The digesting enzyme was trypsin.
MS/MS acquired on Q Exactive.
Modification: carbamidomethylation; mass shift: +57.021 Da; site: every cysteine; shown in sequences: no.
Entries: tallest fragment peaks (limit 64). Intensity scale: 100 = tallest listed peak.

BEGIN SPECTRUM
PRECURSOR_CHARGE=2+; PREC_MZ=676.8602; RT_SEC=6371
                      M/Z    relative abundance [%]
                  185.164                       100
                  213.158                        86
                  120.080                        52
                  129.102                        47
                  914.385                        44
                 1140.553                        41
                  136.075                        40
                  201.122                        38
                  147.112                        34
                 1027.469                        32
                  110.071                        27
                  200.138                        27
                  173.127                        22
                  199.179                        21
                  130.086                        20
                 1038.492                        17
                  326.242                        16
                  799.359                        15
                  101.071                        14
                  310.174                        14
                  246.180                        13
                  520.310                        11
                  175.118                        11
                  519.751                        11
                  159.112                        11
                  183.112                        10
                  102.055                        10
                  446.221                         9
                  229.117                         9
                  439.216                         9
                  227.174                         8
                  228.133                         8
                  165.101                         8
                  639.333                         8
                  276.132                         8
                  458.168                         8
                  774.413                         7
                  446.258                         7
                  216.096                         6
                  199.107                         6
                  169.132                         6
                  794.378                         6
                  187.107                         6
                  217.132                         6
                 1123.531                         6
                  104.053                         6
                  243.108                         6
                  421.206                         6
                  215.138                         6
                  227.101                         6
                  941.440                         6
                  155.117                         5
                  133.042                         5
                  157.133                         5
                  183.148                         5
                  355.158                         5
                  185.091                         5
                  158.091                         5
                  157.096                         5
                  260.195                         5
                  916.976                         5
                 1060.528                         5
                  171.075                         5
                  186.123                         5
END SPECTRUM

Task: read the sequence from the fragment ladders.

The neutral mass calculated from the precursor m/z 676.8602 and charge 2+ is 1351.706 Da.

y ions, from the C-terminus, starting at water plus a proton (19.018):
y1 147.112: +128.094 = K
y2 310.174: +163.062 = Y
y3 439.216: +129.042 = E
y5 639.333: +200.117 = a gap, perhaps L/I + S, or T + V
y6 799.359: +160.026 = C(+57.02)
y7 914.385: +115.026 = D
y8 1027.469: +113.084 = L/I
y9 1140.553: +113.084 = L/I
From the final y ion to the whole peptide (MH+): 212.16 = a gap, perhaps L/I + V

b series read N-terminus first; origin at a proton (1.007):
b2 213.158: +212.151 = a gap, perhaps L/I + V
b3 326.242: +113.084 = L/I

Reading, N- to C-terminus: [212.151]LLDC[200.117]EYK (unresolved stretches are given as masses). Mass does not tell L from I, so L stands for either.

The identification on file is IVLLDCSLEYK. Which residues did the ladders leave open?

IV weighs 212.152, for the gap of 212.151.
SL weighs 200.116, for the gap of 200.117.
Total: 1351.706 Da calculated, 1351.706 Da from the precursor.

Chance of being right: 99%
Peak labels: 147.112 [y1], 310.174 [y2], 439.216 [y3], 639.333 [y5], 799.359 [y6], 914.385 [y7], 1027.469 [y8], 1140.553 [y9], 213.158 [b2], 326.242 [b3], 129.102 [y1-H2O], 130.086 [y1-NH3], 421.206 [y3-H2O], 1123.531 [y9-NH3], 185.164 [a2], 173.127 [internal-SL-CO], 183.112 [internal-SL-H2O], 199.179 [internal-LL-CO], 201.122 [internal-SL], 227.174 [internal-LL], 229.117 [internal-LD], 102.055 [imm(E)], 133.042 [imm(C(cam))], 136.075 [imm(Y)]